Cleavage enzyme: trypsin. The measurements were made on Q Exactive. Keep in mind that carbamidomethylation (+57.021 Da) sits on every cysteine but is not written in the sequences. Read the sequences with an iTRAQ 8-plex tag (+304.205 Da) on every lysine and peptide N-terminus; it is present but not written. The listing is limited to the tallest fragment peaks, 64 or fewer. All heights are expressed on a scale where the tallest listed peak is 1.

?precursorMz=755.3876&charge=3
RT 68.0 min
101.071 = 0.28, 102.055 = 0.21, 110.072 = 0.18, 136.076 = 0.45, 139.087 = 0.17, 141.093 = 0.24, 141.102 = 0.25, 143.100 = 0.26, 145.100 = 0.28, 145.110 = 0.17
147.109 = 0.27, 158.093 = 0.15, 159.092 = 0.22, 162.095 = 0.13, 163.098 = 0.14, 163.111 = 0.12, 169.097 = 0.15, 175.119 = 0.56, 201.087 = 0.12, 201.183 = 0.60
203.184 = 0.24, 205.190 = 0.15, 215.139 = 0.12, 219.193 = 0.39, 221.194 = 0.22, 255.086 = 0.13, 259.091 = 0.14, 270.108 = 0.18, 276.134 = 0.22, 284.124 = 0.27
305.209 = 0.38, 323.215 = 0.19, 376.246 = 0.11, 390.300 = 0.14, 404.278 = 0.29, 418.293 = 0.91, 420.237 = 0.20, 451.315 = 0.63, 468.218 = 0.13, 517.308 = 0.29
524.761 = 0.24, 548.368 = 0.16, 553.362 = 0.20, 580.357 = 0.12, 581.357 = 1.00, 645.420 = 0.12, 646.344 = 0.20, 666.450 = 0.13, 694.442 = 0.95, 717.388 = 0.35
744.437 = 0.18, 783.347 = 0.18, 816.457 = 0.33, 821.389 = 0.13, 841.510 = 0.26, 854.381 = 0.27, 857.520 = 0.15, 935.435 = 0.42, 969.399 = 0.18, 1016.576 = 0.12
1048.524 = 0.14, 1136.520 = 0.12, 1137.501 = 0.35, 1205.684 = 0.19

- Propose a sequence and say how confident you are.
  DTNGENIAESLVAEGLATR [secure, 99%]

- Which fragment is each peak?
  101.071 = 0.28 ?, 102.055 = 0.21 immonium E, 110.072 = 0.18 ?, 136.076 = 0.45 ?, 139.087 = 0.17 ?, 141.093 = 0.24 ?, 141.102 = 0.25 ?, 143.100 = 0.26 ?, 145.100 = 0.28 ?, 145.110 = 0.17 ?
147.109 = 0.27 ?, 158.093 = 0.15 y1-NH3+, 159.092 = 0.22 ?, 162.095 = 0.13 ?, 163.098 = 0.14 ?, 163.111 = 0.12 ?, 169.097 = 0.15 ?, 175.119 = 0.56 y1+, 201.087 = 0.12 ?, 201.183 = 0.60 ?
203.184 = 0.24 ?, 205.190 = 0.15 ?, 215.139 = 0.12 ?, 219.193 = 0.39 ?, 221.194 = 0.22 ?, 255.086 = 0.13 ?, 259.091 = 0.14 ?, 270.108 = 0.18 ?, 276.134 = 0.22 ?, 284.124 = 0.27 ?
305.209 = 0.38 ?, 323.215 = 0.19 ?, 376.246 = 0.11 ?, 390.300 = 0.14 ?, 404.278 = 0.29 ?, 418.293 = 0.91 ?, 420.237 = 0.20 b1+, 451.315 = 0.63 ?, 468.218 = 0.13 ?, 517.308 = 0.29 y5+
524.761 = 0.24 ?, 548.368 = 0.16 ?, 553.362 = 0.20 ?, 580.357 = 0.12 ?, 581.357 = 1.00 ?, 645.420 = 0.12 ?, 646.344 = 0.20 y6+, 666.450 = 0.13 ?, 694.442 = 0.95 ?, 717.388 = 0.35 y7+
744.437 = 0.18 ?, 783.347 = 0.18 ?, 816.457 = 0.33 y8+, 821.389 = 0.13 b5+, 841.510 = 0.26 ?, 854.381 = 0.27 ?, 857.520 = 0.15 ?, 935.435 = 0.42 b6+, 969.399 = 0.18 ?, 1016.576 = 0.12 y10+
1048.524 = 0.14 b7+, 1136.520 = 0.12 ?, 1137.501 = 0.35 ?, 1205.684 = 0.19 ?

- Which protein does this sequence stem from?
  Staphylococcal nuclease domain-containing protein 1 (SND1, Q7KZF4), residues 117 to 135.